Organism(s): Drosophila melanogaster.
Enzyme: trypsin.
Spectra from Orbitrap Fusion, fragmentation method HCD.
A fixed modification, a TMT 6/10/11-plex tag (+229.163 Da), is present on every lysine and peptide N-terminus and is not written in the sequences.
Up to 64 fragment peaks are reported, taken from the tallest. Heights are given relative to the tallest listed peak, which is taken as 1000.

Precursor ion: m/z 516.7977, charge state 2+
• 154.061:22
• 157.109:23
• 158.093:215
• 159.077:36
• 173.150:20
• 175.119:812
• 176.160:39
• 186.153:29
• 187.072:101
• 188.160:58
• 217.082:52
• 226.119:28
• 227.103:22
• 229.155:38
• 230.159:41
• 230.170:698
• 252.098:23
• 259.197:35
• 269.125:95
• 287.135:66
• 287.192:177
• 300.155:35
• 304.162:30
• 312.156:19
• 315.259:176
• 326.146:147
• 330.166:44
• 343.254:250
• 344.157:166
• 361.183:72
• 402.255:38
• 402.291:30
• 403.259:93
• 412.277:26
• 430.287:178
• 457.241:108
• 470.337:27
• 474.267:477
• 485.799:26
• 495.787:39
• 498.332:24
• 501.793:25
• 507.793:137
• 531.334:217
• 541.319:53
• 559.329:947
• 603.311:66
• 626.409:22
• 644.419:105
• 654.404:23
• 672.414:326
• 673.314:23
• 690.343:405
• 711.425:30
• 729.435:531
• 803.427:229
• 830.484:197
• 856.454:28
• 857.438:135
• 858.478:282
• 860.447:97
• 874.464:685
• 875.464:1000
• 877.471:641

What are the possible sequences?
LSELGER 99%

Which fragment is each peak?
157.109 (y(1)-H2O); 158.093 (y(1)-NH3); 159.077 (internal GE-CO); 175.119 (y(1)); 187.072 (internal GE); 217.082 (internal SE); 230.170 (cleaved tag); 287.135 (y(2)-NH3); 300.155 (internal ELG); 304.162 (y(2)); 312.156 (internal SEL-H2O); 315.259 (a(1)); 330.166 (internal SEL); 343.254 (b(1)); 344.157 (y(3)-NH3); 361.183 (y(3)); 402.291 (a(2)); 412.277 (b(2)-H2O); 430.287 (b(2)); 457.241 (y(4)-NH3); 474.267 (y(4)); 507.793 (precursor-H2O^2+); 531.334 (a(3)); 541.319 (b(3)-H2O); 559.329 (b(3)); 603.311 (y(5)); 644.419 (a(4)); 654.404 (b(4)-H2O); 672.414 (b(4)); 673.314 (y(6)-NH3); 690.343 (y(6)); 711.425 (b(5)-H2O); 729.435 (b(5)); 830.484 (a(6)); 858.478 (b(6))